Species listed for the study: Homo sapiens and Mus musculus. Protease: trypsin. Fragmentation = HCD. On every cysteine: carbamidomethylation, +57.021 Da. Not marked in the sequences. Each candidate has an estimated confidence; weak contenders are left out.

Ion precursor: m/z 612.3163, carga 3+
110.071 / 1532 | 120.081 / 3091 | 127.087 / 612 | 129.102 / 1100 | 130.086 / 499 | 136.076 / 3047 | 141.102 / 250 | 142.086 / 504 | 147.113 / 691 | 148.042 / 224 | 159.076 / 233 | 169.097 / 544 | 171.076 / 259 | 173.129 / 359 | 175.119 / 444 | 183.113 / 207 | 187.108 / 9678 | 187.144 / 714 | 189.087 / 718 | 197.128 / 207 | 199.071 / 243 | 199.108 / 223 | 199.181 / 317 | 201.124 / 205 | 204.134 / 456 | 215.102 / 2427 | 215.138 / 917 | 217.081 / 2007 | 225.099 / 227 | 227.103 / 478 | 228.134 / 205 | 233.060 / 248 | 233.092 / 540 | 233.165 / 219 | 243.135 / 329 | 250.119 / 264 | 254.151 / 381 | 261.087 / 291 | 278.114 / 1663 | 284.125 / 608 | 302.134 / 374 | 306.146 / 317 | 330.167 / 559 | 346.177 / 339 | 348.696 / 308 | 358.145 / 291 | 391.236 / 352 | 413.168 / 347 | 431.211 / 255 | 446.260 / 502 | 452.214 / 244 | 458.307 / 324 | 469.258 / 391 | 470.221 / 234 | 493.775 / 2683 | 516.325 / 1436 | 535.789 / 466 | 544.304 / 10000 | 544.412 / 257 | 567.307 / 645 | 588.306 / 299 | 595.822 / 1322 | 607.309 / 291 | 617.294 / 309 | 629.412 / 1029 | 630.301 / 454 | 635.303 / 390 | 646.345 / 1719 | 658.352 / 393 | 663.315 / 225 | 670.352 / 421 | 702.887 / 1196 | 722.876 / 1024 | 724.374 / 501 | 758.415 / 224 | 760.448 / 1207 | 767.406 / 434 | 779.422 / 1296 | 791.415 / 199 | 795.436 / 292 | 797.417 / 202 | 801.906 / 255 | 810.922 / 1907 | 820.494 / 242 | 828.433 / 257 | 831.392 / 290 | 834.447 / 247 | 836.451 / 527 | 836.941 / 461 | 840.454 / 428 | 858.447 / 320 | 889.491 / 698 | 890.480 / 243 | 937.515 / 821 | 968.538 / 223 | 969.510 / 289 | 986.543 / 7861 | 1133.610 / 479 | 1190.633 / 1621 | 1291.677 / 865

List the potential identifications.
DVSELTGFPEMLGGRVK - 0.99

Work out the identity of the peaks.
120.081 (imm F); 129.102 (y1-H2O); 130.086 (y1-NH3); 147.113 (y1); 159.076 (internal TG); 187.108 (a2); 187.144 (internal LT-CO); 189.087 (internal SE-CO); 197.128 (internal LT-H2O); 199.071 (internal SE-H2O); 199.108 (internal PE-CO); 215.102 (b2); 215.138 (internal LT); 217.081 (internal SE); 227.103 (internal PE); 228.134 (internal LGG); 243.135 (internal EL); 284.125 (b3-H2O); 302.134 (b3); 306.146 (internal TGF); 330.167 (internal SEL); 358.145 (internal PEM); 413.168 (b4-H2O); 431.211 (internal SELT); 493.775 (y9²⁺); 516.325 (y5); 567.307 (y10²⁺); 595.822 (y11²⁺); 629.412 (y6); 646.345 (y12²⁺); 702.887 (y13²⁺); 760.448 (y7); 767.406 (y14²⁺); 810.922 (y15²⁺); 831.392 (b8-H2O); 889.491 (y8); 968.538 (y9-H2O); 969.510 (y9-NH3); 986.543 (y9); 1133.610 (y10); 1190.633 (y11); 1291.677 (y12)

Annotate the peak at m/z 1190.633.
It is y11 at m/z 1190.633: the last 11 residues (GFPEMLGGRVK), charge 1+.

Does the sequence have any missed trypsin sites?
1 found, after R15.